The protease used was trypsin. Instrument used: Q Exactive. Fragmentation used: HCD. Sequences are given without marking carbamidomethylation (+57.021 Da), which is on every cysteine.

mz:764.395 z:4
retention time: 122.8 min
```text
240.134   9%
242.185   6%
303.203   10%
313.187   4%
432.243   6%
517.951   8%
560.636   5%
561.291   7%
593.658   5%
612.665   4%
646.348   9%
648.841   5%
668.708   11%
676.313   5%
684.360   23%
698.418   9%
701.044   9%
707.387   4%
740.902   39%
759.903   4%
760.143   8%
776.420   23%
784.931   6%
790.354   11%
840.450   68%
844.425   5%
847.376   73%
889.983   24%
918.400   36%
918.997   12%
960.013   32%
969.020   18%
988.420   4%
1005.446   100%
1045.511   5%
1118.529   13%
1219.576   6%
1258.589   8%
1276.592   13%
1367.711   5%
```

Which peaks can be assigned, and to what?
303.203 (y3+) | 432.243 (y4+) | 561.291 (y5+) | 676.313 (y6+) | 790.354 (y7+) | 847.376 (y8+) | 1005.446 (y10+) | 1118.529 (y11+) | 1219.576 (y12+) | 1276.592 (y13+) | 844.425 (y17++) | 242.185 (b2+) | 698.418 (b6+) | 648.841 (b12++) | 1367.711 (b13+) | 684.360 (b13++) | 740.902 (b14++) | 776.420 (b15++) | 517.951 (b15+++) | 840.450 (b16++) | 560.636 (b16+++) | 889.983 (b17++) | 593.658 (b17+++) | 612.665 (b18+++) | 969.020 (b19++) | 646.348 (b19+++) | 988.420 (y10-NH3+) | 1258.589 (y13-H2O+) | 960.013 (b19-H2O++) | 760.143 (parent-NH3++++) | 313.187 (int. IAQ)

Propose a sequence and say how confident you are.
  IKEQAKPIADSN[Deamidated]AIAQVGTISAGNDEEVGK, 0.90

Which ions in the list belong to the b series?
b2, b6, b12, b13, b14, b15, b16, b17, b18 and b19.